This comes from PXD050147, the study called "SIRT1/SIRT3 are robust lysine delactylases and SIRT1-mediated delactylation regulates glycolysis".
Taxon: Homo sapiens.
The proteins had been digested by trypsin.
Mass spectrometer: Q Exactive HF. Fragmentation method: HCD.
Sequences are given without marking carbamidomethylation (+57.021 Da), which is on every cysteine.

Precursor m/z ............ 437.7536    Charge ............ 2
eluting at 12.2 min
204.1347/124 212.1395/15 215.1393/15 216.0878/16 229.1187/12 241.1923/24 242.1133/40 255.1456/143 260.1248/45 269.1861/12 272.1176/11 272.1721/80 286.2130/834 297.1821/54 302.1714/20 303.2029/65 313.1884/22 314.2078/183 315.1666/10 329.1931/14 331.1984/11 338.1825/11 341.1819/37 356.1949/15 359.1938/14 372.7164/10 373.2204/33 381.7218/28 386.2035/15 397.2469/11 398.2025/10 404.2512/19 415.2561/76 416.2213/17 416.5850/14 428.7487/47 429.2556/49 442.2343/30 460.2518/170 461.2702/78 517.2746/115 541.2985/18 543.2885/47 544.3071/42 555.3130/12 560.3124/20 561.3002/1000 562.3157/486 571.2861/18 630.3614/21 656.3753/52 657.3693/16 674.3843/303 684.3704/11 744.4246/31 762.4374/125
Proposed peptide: K(+72.02)LTSTPR
Posterior probability: 0.75
Observed mass: 873.493 Da
Peaks accounted for:
561.3002 y5
286.2130 a2
674.3843 y6
314.2078 b2
460.2518 y4
255.1456 y2-NH3
272.1721 y2
415.2561 b3
297.1821 b2-NH3
656.3753 y6-H2O
543.2885 y5-H2O
428.7487 precursor-H2O++
373.2204 y3
302.1714 b5++
356.1949 y3-NH3
215.1393 internal LT
397.2469 b3-H2O